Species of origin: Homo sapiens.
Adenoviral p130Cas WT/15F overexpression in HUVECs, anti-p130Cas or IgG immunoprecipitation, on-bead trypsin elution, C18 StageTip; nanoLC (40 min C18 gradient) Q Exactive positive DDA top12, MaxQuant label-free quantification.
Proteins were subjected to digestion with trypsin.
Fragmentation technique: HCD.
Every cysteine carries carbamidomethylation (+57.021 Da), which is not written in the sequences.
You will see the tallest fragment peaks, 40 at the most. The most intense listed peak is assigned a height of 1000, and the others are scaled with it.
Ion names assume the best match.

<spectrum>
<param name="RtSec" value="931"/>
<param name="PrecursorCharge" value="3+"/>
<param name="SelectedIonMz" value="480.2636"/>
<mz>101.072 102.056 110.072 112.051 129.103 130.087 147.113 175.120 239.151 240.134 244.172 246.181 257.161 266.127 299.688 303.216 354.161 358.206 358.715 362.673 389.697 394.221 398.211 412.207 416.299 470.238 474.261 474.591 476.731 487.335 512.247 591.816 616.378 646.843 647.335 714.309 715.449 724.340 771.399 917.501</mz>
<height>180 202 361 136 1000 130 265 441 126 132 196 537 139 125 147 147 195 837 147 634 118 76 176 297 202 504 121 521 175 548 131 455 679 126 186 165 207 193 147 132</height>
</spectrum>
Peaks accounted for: 101.07: immonium Q; 102.06: immonium E; 110.07: immonium H; 175.12: y1; 239.15: b2-18; 240.13: b2-17; 244.17: y4(2+); 257.16: b2; 266.13: QH internal; 299.69: y5-18(2+); 303.22: y2; 354.16: b6-17(2+); 362.67: b6(2+); 394.22: b3; 412.21: b7(2+); 416.30: y3; 474.26: p-18(3+); 474.59: p-17(3+); 476.73: b8(2+); 487.34: y4; 512.25: b9(2+); 591.82: y10(2+); 616.38: y5; 646.84: y11-18(2+); 647.34: y11-17(2+); 715.45: y6; 724.34: b6; 917.50: y8
Interpretation: KQHQSDVEALKR
Confidence: 99%
Competing matches: none close
Error: +0.1 ppm
Backbone bonds with an ion: 9 of 11
Protein's organism: Homo sapiens
Measured neutral mass: 1437.769 Da
Order taken from the database: K1-Q2, S5-D6